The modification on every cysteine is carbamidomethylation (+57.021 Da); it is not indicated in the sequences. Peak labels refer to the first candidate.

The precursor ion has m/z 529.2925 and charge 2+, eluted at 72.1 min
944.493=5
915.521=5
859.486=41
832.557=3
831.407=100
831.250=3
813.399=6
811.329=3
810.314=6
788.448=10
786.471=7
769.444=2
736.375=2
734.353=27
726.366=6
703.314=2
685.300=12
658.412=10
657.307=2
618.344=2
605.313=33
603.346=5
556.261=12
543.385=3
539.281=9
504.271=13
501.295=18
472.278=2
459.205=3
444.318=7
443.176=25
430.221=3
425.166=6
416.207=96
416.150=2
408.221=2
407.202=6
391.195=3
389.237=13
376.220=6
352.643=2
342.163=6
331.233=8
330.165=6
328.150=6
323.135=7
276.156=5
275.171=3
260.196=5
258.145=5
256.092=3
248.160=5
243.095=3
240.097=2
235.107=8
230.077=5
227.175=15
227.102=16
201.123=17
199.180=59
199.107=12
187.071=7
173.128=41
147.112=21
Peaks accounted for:
y_1 147.11
internal PE-CO 199.11
a_2 199.18
internal PE 227.10
b_2 227.18
y_2-H2O 258.15
y_2 276.16
internal PET 328.15
internal TDL 330.17
y_3 389.24
y_7-H2O 2+ 407.20
y_7 2+ 416.21
internal PETD 443.18
internal ETDL 459.21
y_4 504.27
internal PETDL 556.26
y_5 605.31
internal PETDLE 685.30
y_6 734.35
y_7-H2O 813.40
y_7 831.41
y_8 944.49
Possible peptides:
1) ILPETDLEK: 99%
Chemical formula: C47H80N10O17 | Monoisotopic mass: 1056.5703 Da | Error: +0.1 ppm | Explained intensity: 63% | Cleavages seen: 8 of 8 | Source protein: DUF1266 domain-containing protein (B9G79_02885, A0A1Z3N541) | Position in protein: 4-12
Further peaks fit a co-eluting peptide: GSEQDVIALK/2 at m/z 530.29, with y_2 260.20, y_3 331.23, y_4 444.32, y_5 543.39, y_6 658.41, y_7 786.47

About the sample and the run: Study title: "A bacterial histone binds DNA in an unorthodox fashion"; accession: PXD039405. The sample: organism: Bdellovibrio bacteriovorus; material: cells; extract: whole cell extract; method: Q Exactive, HCD, 120 min gradient. The digesting enzyme was trypsin. Fragmentation by HCD.